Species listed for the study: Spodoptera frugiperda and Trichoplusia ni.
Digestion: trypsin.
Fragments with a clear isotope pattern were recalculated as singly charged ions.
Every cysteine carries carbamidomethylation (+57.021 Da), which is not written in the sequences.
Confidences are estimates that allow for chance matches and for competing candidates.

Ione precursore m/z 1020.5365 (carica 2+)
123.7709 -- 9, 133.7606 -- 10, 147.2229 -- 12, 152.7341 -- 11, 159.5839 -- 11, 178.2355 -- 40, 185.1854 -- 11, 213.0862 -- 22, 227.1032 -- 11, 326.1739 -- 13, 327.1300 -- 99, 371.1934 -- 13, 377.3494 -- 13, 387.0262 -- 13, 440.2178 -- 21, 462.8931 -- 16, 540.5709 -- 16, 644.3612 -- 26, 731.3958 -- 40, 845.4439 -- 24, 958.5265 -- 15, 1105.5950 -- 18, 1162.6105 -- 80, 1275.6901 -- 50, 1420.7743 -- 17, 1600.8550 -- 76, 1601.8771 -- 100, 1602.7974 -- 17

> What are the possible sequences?
DPNLPEVIGFLNSPSDVVK
Match confidence: 0.99
Close rivals: none in contention

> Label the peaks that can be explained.
y6 (644.3612), y7 (731.3958), y8 (845.4439), y9 (958.5265), y10 (1105.5950), y11 (1162.6105), y12 (1275.6901), y15 (1600.8550), b2 (213.0862), b3 (327.1300), b4 (440.2178), int. PE (227.1032), int. PEV (326.1739)

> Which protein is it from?
Catenin delta-2 isoform X1 (LOC118280737, A0A9R0DYY8, Spodoptera frugiperda), residues 277 to 295 (not unique: other genes encoding it, 3).